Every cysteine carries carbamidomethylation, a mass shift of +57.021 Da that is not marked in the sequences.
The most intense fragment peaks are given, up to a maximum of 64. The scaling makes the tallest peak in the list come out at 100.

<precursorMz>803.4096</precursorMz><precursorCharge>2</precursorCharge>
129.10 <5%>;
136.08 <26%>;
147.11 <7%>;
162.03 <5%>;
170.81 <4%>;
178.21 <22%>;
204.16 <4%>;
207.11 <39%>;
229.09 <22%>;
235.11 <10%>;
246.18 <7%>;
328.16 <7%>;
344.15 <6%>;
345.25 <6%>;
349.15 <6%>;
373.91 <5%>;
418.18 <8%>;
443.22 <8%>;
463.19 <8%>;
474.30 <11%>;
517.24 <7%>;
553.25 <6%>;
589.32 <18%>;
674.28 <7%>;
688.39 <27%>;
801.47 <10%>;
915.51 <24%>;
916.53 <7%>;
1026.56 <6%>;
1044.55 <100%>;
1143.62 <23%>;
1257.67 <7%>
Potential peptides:
1. AYNNVENIVDEVVK, probability 99%
Chemical formula: C70H112N18O25
Calculated monoisotopic mass: 1604.8046 Da
Bond coverage: 12 of 13
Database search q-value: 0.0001
Measured neutral mass: 1604.805 Da
Order not fixed by the main ion series: A1-Y2
Fragment matches: y9 at 1044.55, a2 at 207.11, y6 at 688.39, Imm-Y at 136.08, y8 at 915.51, y10 at 1143.62, int(NN) at 229.09, y5 at 589.32, y4 at 474.30, b2 at 235.11, y7 at 801.47, b4 at 463.19, int(VDEV) at 443.22, y1 at 147.11, y11 at 1257.67, int(NNV) at 328.16, b6-NH3 at 674.28, y2 at 246.18, y3 at 345.25, int(VDE) at 344.15, b3 at 349.15, y1-H2O at 129.10

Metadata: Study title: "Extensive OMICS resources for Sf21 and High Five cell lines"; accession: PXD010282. The study covers Spodoptera frugiperda and Trichoplusia ni. Recorded for this sample: strain: High Five; material: cells; extract: tryptic peptides, high pH reversed-phase prefractionated; method: MaxQuant Andromeda peak list, HCD FTMS. The digesting enzyme was trypsin. Multiply charged fragments may be listed at their singly charged m/z, since the data were charge-deconvoluted.